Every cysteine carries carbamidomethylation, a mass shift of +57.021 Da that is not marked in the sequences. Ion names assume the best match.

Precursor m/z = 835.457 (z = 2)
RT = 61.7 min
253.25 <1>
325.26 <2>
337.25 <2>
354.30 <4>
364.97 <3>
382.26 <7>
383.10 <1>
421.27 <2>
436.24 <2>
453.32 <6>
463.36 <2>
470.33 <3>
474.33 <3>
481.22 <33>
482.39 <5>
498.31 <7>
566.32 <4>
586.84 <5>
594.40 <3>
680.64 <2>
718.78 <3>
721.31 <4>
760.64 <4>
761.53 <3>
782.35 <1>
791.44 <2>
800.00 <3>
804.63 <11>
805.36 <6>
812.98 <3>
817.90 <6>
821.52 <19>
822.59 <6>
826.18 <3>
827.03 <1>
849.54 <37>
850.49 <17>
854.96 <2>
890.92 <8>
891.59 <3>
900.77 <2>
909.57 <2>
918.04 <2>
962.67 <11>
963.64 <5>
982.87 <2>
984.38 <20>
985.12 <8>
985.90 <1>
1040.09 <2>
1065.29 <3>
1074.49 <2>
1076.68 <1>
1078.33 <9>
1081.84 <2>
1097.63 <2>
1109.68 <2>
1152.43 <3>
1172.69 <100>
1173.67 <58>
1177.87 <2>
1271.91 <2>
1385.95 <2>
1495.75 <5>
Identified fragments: 474.33 (y(3)+) | 849.54 (y(6)+) | 962.67 (y(7)+) | 1172.69 (y(9)+) | 586.84 (y(9)++) | 498.31 (b(6)+) | 821.52 (b(9)+) | 1495.75 (b(14)+) | 382.26 (b(5)-NH3+) | 481.22 (b(6)-NH3+) | 804.63 (b(9)-NH3+) | 470.33 (a(6)+) | 383.10 (b(5)-NH3+ 13C) | 482.39 (b(6)-NH3+ 13C) | 822.59 (b(9)+ 13C) | 850.49 (y(6)+ 13C) | 963.64 (y(7)+ 13C) | 1173.67 (y(9)+ 13C)
Peptide matches:
  GAVGNVPLLPYDWIR [99%]
Modified residues: none
Monoisotopic mass: 1668.8988 Da
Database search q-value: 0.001
Measured neutral mass: 1668.899 Da

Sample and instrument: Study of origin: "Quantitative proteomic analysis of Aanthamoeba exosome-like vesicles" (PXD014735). The sample was sourced from Acanthamoeba castellanii. Experimental condition: strain: ATCC 30010; material: extracellular vesicles from culture supernatant; medium: PYG medium (proteose peptone yeast extract glucose); extract: exosome-like vesicle protein, trypsin digest, desalted. Proteins were digested with trypsin. Spectra from LTQ Orbitrap, fragmentation method CID. MS2 resolution: low (0.5 m/z tolerance).